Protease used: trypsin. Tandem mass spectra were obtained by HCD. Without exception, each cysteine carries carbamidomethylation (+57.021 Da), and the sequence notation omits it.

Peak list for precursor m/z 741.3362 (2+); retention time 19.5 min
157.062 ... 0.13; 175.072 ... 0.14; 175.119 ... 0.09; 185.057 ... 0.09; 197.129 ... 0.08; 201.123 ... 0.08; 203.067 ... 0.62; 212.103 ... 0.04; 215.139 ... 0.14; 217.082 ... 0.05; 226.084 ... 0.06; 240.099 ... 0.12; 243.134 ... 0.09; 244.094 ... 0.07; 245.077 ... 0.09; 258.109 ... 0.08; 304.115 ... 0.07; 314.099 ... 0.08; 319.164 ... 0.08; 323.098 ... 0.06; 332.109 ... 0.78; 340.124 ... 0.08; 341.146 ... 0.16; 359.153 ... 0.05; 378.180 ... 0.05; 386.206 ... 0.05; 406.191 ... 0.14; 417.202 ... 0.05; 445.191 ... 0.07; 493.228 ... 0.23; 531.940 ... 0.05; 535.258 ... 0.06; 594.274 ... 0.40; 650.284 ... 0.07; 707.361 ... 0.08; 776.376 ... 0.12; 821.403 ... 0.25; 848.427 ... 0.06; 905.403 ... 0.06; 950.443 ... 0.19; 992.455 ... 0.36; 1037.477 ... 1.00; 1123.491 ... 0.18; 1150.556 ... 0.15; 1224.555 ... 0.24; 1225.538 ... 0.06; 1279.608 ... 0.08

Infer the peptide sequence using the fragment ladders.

From precursor m/z 741.3362 and charge 2+, the neutral mass comes to 1480.658 Da.

y-ion ladder, read starting at the C-terminus, from H2O plus a proton (19.018):
y ion 319.164: +300.146 = a stretch that the mass alone does not identify
y ion 406.191: +87.027 = S
y ion 493.228: +87.037 = S
y ion 594.274: +101.046 = T
y ion 707.361: +113.087 = L/I
y ion 821.403: +114.042 = N
y ion 950.443: +129.040 = E
y ion 1037.477: +87.034 = S
y ion 1150.556: +113.079 = L/I
y ion 1279.608: +129.052 = E
Last y -> MH+ (whole peptide): 202.06 = possibly D + S

Stepping through the b ions from the N-terminus, beginning from a proton (1.007):
b2 203.067: +202.060 = possibly A + M, or D + S
b3 332.109: +129.042 = E
b4 445.191: +113.082 = L/I

These steps get as far as {202.060}ELSENLTSS{300.146}, leaving the gaps open. Read L as L or I.

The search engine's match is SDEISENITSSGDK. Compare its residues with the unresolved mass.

The gap of 202.060 is SD, calculated 202.059.
The gap of 300.146 is GDK, calculated 300.143.
The peptide's calculated mass is 1480.653 Da.

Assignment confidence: 0.99
Peak identities: 175.072 = a2 | 185.057 = b2-H2O | 197.129 = int. IT-H2O | 201.123 = int. IS | 203.067 = b2 | 215.139 = int. IT | 217.082 = int. SE | 226.084 = int. EN-H2O | 243.134 = int. EI | 244.094 = int. EN | 245.077 = int. DE | 304.115 = a3 | 314.099 = b3-H2O | 319.164 = y3 | 332.109 = b3 | 406.191 = y4 | 417.202 = a4 | 445.191 = b4 | 493.228 = y5 | 594.274 = y6 | 707.361 = y7 | 821.403 = y8 | 950.443 = y9 | 1037.477 = y10 | 1150.556 = y11 | 1279.608 = y12